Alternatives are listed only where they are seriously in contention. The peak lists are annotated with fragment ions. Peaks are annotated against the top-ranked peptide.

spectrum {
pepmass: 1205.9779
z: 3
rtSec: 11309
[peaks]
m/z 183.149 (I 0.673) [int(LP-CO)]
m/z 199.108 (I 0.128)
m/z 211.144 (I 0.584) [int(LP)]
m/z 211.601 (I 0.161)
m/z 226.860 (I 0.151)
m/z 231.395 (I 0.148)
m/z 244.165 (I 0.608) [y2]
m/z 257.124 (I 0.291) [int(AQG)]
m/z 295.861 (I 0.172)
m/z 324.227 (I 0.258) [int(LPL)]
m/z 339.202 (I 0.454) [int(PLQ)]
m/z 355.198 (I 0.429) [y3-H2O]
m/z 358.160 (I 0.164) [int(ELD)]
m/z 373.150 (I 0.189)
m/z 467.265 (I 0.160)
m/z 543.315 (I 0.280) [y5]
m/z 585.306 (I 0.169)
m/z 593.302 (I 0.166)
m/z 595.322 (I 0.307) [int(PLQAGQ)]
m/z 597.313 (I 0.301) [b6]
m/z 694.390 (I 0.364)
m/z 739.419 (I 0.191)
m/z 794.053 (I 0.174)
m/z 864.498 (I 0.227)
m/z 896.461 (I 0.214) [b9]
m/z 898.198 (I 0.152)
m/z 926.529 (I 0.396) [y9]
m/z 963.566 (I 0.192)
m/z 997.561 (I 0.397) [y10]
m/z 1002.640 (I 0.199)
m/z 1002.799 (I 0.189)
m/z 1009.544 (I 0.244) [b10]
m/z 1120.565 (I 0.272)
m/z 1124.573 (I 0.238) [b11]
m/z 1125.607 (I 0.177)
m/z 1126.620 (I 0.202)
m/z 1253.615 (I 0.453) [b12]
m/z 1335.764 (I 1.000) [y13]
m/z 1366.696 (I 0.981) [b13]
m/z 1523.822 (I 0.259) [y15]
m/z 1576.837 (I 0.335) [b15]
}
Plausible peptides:
#1 FVGHGVGLELDELPLLAQGFGMPLQAGQVVAVEPK, probability 0.90
Chemical formula: C166H263N41O47S
Error: -1.4 ppm
Bonds covered: 13 of 34
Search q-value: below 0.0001
Organism: Chlorobaculum tepidum
Measured neutral mass: 3614.912 Da
Order taken from the database: F1-V6, G7-E9, P14-L15, L16-F20, G21-M22, P23-Q25, G27-V30, A31-E33, P34-K35

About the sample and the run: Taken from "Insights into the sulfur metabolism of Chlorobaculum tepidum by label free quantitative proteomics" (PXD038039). Sampled organism(s): Chlorobaculum tepidum TLS. The sample: material: whole cell lysate; time: 20 hours post incubation. The protease here was trypsin. These are HCD spectra.